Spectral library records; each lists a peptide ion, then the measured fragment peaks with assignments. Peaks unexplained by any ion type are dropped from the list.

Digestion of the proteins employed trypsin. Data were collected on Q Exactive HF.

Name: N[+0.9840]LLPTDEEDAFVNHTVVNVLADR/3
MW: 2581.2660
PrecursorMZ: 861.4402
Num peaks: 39
183.150 6 internal-LP-28
199.108 21 internal-PT
201.124 100 a2
211.145 5 internal-LP
229.119 94 b2
314.136 13 internal-PTD
342.204 7 b3
361.185 8 y3
443.178 10 internal-PTDE
474.270 9 y4
562.317 4 y10(2+)
572.222 8 internal-PTDEE
573.338 4 y5
687.249 10 internal-PTDEED
687.382 14 y6
747.699 24 y20(3+)
777.927 7 y14(2+)
778.433 8 y14(2+) 13C
786.451 21 y7
835.443 7 y15(2+)
885.521 20 y8
899.960 6 y16(2+)
900.458 9 y16(2+) 13C
955.481 5 y17-18(2+)
964.486 9 y17(2+)
986.567 31 y9
1013.494 5 y18-17(2+)
1022.000 14 y18(2+)
1022.497 21 y18(2+) 13C
1063.518 8 y19-18(2+)
1072.522 21 y19(2+)
1112.042 6 y20-18(2+)
1112.540 20 y20-17(2+)
1121.045 51 y20(2+)
1123.630 15 y10
1220.639 4 y11-17
1237.672 30 y11
1336.736 16 y12
1483.805 8 y13
Estimated probability: 95%